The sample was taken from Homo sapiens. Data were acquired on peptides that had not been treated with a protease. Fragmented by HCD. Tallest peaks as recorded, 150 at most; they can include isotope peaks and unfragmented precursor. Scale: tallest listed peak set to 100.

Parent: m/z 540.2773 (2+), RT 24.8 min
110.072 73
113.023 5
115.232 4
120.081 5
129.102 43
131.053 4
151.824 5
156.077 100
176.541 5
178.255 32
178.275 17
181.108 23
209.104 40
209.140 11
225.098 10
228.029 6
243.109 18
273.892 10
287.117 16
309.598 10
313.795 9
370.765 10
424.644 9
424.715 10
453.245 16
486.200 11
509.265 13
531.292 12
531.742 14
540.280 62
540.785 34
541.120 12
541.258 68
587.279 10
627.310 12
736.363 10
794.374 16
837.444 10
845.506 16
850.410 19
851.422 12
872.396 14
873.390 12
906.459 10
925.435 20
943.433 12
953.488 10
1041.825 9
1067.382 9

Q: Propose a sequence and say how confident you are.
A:
1) KTNPADPISH [99%]

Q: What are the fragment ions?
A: 156.08 y1, 243.11 y2, 453.25 y4, 736.36 y7, 850.41 y8, 627.31 b6, 837.44 b8, 225.10 y2-H2O, 906.46 b9-H2O, 540.28 precursor 2+, 110.07 Imm-H, 540.79 precursor 2+ isotope

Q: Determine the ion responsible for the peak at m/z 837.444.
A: The m/z 837.444 peak is b8, meaning the first 8 residues (KTNPADPI), charge 1+.